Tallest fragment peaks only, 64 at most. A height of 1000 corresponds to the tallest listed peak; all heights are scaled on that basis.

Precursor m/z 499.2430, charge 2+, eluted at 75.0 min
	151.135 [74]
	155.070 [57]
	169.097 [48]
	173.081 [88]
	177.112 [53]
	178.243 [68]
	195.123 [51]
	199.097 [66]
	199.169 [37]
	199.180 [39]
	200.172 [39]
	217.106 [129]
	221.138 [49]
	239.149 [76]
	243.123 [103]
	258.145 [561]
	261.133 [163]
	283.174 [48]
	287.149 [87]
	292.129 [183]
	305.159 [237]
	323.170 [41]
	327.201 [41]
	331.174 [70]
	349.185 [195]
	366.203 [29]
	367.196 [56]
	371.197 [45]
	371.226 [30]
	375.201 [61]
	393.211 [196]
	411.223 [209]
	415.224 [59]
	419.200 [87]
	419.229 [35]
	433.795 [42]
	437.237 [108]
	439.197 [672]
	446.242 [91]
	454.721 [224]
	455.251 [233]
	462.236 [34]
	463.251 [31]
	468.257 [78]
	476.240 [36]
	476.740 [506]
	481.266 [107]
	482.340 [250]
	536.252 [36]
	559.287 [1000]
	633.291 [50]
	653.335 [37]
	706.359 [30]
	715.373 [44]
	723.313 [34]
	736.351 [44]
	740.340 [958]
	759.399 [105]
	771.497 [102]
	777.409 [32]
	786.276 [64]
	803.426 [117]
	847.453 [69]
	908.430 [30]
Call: YQFPGFPAA
Probability correct: 0.99
Mods: none | Elemental formula: C50H64N10O12 | Precursor mass error: +0.9 ppm | Intensity explained: 42% | Backbone bonds with an ion: 5 of 8 | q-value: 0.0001 | From protein: RNA-binding protein Musashi homolog 2 (MSI2, Q96DH6) | Protein's organism: Homo sapiens | Observed mass: 996.471 Da | Residues whose order the peaks leave open: Y1-Q2, G5-F6, P7-A8
Ions assigned:
  258.145 y3 +PAA
  462.236 y5 +GF
  559.287 y6 +P
  706.359 y7 +F
  292.129 b2 +YQ
  439.197 b3 +F
  536.252 b4 +P
  740.340 b6 +GF
  908.430 b8 +PA
  723.313 b6-NH3
  169.097 internal PA

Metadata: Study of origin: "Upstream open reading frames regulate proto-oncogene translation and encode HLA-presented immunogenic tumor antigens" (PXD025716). Origin (species): Homo sapiens. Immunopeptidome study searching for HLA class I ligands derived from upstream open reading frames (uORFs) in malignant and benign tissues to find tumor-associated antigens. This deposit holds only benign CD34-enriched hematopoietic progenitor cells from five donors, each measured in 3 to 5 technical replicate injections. Experimental condition: material: CD34-enriched hematopoietic progenitor cells from mobilized blood; clinical group: benign (no hematological malignancy); extract: HLA class I peptides (W6/32 immunoaffinity); method: nano-LC-MS/MS, Orbitrap Fusion Lumos, CID, positive. Sample preparation did not include digestion with a protease. Fragmentation technique: CID.